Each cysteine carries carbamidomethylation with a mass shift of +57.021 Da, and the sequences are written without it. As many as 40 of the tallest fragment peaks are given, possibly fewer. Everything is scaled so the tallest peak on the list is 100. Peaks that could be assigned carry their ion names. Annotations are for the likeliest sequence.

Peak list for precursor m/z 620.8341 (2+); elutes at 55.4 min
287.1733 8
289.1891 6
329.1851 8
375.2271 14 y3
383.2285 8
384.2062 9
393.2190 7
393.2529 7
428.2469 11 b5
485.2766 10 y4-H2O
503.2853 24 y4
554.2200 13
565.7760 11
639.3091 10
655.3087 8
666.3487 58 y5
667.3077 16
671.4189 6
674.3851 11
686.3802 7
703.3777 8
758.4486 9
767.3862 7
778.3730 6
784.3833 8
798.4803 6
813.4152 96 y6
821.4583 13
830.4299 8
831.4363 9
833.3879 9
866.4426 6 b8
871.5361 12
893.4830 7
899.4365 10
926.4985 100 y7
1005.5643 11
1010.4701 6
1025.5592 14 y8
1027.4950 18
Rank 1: GSAVLFYQDLK
Probability correct: 99%
Formula: C58H89N13O17; Calculated monoisotopic mass: 1239.6499 Da; Intensity explained: 54%; Backbone bonds with an ion: 6 of 10; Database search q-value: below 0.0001; Neutral mass: 1239.654 Da; Stretches of unproven order: G1-A3, D9-K11

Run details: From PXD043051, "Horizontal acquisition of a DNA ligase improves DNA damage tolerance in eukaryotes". The sample is from Adineta vaga. Sample details: material: whole animal soluble protein extract. Proteins were subjected to digestion with trypsin. Measurements were performed with timsTOF Pro as the instrument.